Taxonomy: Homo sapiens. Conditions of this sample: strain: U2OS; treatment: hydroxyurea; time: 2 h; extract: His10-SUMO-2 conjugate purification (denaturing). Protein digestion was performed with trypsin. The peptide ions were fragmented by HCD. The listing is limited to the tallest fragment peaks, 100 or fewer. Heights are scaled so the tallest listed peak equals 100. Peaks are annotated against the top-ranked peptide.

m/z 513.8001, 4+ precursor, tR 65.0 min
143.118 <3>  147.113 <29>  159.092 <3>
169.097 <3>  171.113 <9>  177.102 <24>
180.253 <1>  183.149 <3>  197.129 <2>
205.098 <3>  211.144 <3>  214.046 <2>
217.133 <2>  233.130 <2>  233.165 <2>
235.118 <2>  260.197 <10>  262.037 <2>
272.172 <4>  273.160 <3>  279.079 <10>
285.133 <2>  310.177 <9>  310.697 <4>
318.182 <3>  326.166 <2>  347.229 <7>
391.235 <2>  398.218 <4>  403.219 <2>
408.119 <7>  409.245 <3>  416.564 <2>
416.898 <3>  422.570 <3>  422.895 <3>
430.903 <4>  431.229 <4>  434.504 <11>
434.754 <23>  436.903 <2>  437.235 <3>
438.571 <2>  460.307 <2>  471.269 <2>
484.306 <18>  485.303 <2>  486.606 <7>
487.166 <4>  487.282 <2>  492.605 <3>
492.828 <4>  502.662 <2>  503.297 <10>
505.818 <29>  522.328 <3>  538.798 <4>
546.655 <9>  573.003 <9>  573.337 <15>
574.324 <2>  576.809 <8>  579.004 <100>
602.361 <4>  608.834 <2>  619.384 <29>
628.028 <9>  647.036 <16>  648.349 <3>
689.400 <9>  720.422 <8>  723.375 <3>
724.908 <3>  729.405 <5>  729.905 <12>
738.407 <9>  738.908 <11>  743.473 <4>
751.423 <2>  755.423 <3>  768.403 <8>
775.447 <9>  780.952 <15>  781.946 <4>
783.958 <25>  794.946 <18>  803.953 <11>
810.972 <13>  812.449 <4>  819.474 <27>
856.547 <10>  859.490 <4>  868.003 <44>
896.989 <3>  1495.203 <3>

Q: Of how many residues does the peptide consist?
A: A total of 18 residues.

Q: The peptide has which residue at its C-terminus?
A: Lysine [K].

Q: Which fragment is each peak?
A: 147.113 [y1]; 260.197 [y2]; 347.229 [y3]; 484.306 [y8 2+]; 783.958 [y13 2+]; 819.474 [y14 2+]; 546.655 [y14 3+]; 868.003 [y15 2+]; 579.004 [y15 3+]; 434.504 [y15 4+]; 628.028 [y16 3+]; 471.269 [y16 4+]; 647.036 [y17 3+]; 171.113 [b2]; 318.182 [b3]; 896.989 [b16 2+]; 775.447 [y13-NH3 2+]; 859.490 [y15-NH3 2+]; 143.118 [a2]; 169.097 [internal PA]; 177.102 [internal GF-CO]; 205.098 [internal GF]; 434.754 [y15 4+ isotope]

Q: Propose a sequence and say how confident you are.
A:
1. LGFPASLQRDLTRHISLK - 0.99